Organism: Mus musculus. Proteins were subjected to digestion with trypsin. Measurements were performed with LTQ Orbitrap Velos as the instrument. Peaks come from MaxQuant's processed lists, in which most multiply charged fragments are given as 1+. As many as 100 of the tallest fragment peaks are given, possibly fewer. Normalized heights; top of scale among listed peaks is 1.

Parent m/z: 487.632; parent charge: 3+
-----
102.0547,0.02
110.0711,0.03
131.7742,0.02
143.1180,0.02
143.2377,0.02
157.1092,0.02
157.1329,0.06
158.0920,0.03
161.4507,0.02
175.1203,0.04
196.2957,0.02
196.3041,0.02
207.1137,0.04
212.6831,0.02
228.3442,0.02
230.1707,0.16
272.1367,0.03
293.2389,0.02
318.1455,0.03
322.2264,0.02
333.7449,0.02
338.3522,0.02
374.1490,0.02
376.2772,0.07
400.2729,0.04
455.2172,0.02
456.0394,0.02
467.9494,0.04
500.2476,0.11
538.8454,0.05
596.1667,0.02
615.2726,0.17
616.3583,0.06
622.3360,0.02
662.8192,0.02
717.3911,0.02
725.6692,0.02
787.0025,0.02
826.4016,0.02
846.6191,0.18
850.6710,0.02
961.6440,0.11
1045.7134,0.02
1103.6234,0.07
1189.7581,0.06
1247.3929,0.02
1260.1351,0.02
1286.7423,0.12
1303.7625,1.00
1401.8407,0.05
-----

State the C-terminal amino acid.
K, that is, lysine.

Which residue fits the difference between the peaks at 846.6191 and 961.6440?
Subtraction gives 115.0249, which matches the residue mass of aspartate (D) (115.0269).

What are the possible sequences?
RDLDDLK(+229.16)K(+229.16) (prob. 99%)

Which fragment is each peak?
y1 at 376.28, y3 at 846.62, y4 at 961.64, y5++ at 538.85, y6 at 1189.76, b2 at 272.14, b4 at 500.25, b5 at 615.27, whole tag at 230.17